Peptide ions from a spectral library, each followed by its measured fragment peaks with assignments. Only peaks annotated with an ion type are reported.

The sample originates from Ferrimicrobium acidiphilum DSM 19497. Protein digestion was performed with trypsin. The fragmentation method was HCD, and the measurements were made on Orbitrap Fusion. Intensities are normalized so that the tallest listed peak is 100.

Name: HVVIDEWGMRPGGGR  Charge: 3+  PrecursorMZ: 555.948
209.140[23%] = a2
213.161[2%] = int VI
237.135[19%] = b2
318.194[4%] = b3-18
336.207[2%] = b3
443.239[3%] = y5
487.245[6%] = y9(2+)
551.766[13%] = y10(2+)
564.320[2%] = b5
609.277[7%] = y11(2+)
665.822[21%] = y12(2+)
715.356[100%] = y13(2+)
764.891[31%] = y14(2+)
765.392[34%] = y14(2+)+i
Match probability: 0.99

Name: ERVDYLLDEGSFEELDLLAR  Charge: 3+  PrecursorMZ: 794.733
175.119[8%] = y1
229.118[11%] = int LD
245.077[14%] = int DE
246.156[26%] = y2
249.123[7%] = int FE-28
259.092[5%] = int EE
277.118[13%] = int FE
302.099[6%] = int DEG
358.162[5%] = int LDE
359.240[18%] = y3
406.161[7%] = int FEE
472.324[19%] = y4
500.243[7%] = b4
502.759[7%] = b8(2+)
544.290[5%] = y9-18(2+)
553.304[5%] = y9(2+)
567.278[6%] = b9(2+)
587.352[60%] = y5
595.785[6%] = b10(2+)
616.806[5%] = y11-17(2+)
630.300[9%] = b11-18(2+)
639.302[8%] = b11(2+)
663.308[24%] = b5
689.838[10%] = y12(2+)
700.437[46%] = y6
758.386[6%] = b6-18
776.394[65%] = b6
789.058[10%] = p-17(3+)
811.467[5%] = y7-18
829.480[76%] = y7
833.377[5%] = b14-17(2+)
841.877[7%] = b14(2+)
871.472[7%] = b7-18
889.479[66%] = b7
940.515[10%] = y8-18
958.521[100%] = y8
1004.505[56%] = b8
1105.587[52%] = y9
1133.546[30%] = b9
1190.572[24%] = b10
1192.615[22%] = y10
1231.623[6%] = y11-18
1232.625[7%] = y11-17
1249.637[36%] = y11
1259.592[37%] = b11-18
1277.600[39%] = b11
1378.671[9%] = y12
1424.668[13%] = b12
1425.673[14%] = b12+i
1493.707[14%] = y13
1494.711[15%] = y13+i
1553.721[6%] = b13
Match probability: 0.99

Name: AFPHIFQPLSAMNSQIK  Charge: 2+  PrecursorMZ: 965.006
207.124[16%] = int PH-28
235.119[45%] = int PH
348.204[20%] = int PHI
453.226[26%] = b4
475.285[11%] = y4
538.316[20%] = a5
566.311[26%] = b5
623.337[21%] = int PHIFQ
713.377[14%] = b6
807.424[13%] = y14(2+)
841.439[23%] = b7
847.443[15%] = y15-17(2+)
855.957[72%] = y15(2+)
878.444[14%] = y8
956.503[15%] = p-17(2+)
1088.582[100%] = y10
1199.610[18%] = y11-17
1216.641[18%] = y11
1363.705[74%] = y12
1476.783[28%] = y13
Match probability: 0.99

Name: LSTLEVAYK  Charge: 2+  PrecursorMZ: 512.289
129.102[12%] = y1-18
130.085[6%] = y1-17
136.076[13%] = immonium Y
147.113[18%] = y1
173.129[38%] = a2
183.114[8%] = b2-18
201.124[34%] = b2
284.160[20%] = b3-18
310.176[21%] = y2
381.214[23%] = y3
403.227[18%] = y7-18(2+)
480.281[23%] = y4
609.326[61%] = y5
722.411[41%] = y6
823.459[86%] = y7
910.490[100%] = y8
Match probability: 0.99

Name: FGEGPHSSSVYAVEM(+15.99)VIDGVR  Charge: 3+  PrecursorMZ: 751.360
175.118[16%] = y1
331.210[37%] = y3
446.239[45%] = y4
559.322[62%] = y5
574.755[30%] = b11(2+)
610.276[43%] = b12(2+)
658.390[56%] = y6
724.330[20%] = b14(2+)
741.432[23%] = y7-64
805.427[62%] = y7
934.473[93%] = y8
967.435[17%] = b10-18
985.443[32%] = b10
1033.531[32%] = y9
1148.506[53%] = b11
1219.542[100%] = b12
1318.603[29%] = b13
Match probability: 0.99